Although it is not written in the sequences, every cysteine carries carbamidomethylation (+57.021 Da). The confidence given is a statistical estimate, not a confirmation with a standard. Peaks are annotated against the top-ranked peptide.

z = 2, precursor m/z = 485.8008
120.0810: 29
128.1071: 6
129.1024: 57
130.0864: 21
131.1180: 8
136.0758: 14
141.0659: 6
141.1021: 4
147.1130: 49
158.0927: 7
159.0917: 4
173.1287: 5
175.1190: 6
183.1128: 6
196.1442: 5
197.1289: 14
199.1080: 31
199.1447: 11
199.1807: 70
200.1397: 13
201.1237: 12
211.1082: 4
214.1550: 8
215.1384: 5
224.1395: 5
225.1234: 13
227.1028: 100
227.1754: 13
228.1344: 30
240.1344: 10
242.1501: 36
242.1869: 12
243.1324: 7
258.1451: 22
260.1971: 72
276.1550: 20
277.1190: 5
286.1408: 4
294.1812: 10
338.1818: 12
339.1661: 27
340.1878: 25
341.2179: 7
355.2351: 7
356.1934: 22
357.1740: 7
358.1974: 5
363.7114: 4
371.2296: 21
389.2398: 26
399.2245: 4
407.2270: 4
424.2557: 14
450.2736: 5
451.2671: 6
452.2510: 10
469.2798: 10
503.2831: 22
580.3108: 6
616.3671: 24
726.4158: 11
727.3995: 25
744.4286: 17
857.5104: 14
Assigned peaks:
y1: 147.1130
y2: 276.1550
y3: 389.2398
y4: 503.2831
y5: 616.3671
y6: 744.4286
y7: 857.5104
b2: 227.1754
b3: 355.2351
y1-H2O: 129.1024
y1-NH3: 130.0864
y2-H2O: 258.1451
y3-H2O: 371.2296
y6-H2O: 726.4158
y6-NH3: 727.3995
y6-H2O 2+: 363.7114
a2: 199.1807
internal LNI: 341.2179
internal QLN: 356.1934
internal LQLN: 469.2798
Best match: ILQLNIEK - confident
Mods: none; Error: +1.2 ppm; Intensity explained: 42%; Source protein: Chaperone protein ClpB (clpB, Q73K92); Protein positions: 419-426; Species: Treponema denticola; Order not fixed by the main ion series: none

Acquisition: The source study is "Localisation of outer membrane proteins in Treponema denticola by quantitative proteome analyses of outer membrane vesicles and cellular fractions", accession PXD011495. The sample originates from Treponema denticola ATCC 35405. Experimental condition: strain: ATCC 35405. The digestion used trypsin. Which instrument and fragmentation? Q Exactive and HCD.